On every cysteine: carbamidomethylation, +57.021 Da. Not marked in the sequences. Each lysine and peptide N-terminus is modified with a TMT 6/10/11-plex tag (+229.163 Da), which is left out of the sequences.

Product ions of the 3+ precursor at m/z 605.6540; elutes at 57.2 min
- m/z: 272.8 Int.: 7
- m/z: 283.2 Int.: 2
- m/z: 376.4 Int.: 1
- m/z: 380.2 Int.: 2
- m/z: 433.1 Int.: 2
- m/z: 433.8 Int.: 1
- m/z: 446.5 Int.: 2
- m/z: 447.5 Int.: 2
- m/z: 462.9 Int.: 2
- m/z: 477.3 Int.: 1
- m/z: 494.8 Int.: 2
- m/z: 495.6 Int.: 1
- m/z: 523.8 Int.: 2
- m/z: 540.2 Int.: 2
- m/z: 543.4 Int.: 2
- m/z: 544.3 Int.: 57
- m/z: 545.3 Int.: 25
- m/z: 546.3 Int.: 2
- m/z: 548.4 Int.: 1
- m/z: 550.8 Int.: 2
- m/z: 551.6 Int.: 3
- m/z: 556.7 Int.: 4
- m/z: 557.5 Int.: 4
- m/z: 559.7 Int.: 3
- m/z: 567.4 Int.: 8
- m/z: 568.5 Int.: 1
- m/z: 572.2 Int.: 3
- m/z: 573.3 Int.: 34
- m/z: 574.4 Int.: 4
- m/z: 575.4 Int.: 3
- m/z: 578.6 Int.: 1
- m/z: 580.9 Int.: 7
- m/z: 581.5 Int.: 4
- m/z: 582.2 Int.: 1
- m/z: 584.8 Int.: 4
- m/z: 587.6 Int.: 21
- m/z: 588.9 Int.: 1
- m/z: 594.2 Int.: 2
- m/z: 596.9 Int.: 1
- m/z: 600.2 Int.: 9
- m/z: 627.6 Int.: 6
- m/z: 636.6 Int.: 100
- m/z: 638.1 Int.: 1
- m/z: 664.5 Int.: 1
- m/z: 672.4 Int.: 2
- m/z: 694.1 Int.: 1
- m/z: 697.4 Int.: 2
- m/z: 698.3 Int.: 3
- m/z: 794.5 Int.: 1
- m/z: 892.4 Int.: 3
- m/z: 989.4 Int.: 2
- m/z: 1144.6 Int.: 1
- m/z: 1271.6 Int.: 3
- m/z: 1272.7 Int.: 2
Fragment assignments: b10(2+) at 636.6; y3 at 544.3; p-H3PO4(3+) at 573.3; y3 iso1 at 545.3; b10-H3PO4(2+) at 587.6; y3(2+) at 272.8; b9(2+) at 572.2; b6 at 892.4; b4 at 698.3; b10 at 1271.6; b10 iso1 at 1272.7; b7 at 989.4; b6-H3PO4 at 794.5
Leading candidate: TEGT[Phospho]PPPPGQPAK (fair, 70%); T[Phospho]EGTPPPPGQPAK (speculative, 30%)
These differ only in where the modification sits.
Organism: Mus musculus | Precursor neutral mass: 1813.940 Da

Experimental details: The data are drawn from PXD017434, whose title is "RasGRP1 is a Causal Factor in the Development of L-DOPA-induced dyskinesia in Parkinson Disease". The sample originates from Mus musculus. Enzyme used for proteolysis: trypsin. Setup: Orbitrap Fusion, CID. MS2 resolution: low (0.5 m/z tolerance).